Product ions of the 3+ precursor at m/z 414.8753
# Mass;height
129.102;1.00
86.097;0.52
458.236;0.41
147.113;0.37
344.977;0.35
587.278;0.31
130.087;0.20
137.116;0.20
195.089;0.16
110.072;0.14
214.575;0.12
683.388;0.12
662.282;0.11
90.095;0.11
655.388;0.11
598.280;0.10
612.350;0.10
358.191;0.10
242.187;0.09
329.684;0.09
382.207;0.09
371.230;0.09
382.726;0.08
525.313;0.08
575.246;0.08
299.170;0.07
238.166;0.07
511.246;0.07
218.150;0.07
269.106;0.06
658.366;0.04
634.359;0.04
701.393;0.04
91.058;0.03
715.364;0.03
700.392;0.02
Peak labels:
imm. L/I	86.097
b2	238.166
y2	299.170
y3-CH4SO	382.207
y4-CH4SO	511.246
y4	575.246
y5-CH4SO	598.280
y5	662.282
Sequence: TK[Label:13C(6)15N(2)]TEISEM[Oxidation]NR[Label:13C(6)15N(4)]
Match confidence: 0.60
Precursor neutral mass: 1241.604 Da

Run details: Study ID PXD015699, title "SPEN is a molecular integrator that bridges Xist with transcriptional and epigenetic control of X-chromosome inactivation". Taxonomy: Mus musculus. Recorded for this sample: material: nuclear extract; extract: GFP-trap immunoprecipitate. enzyme=trypsin. Spectra were recorded on Q Exactive HF-X using HCD fragmentation.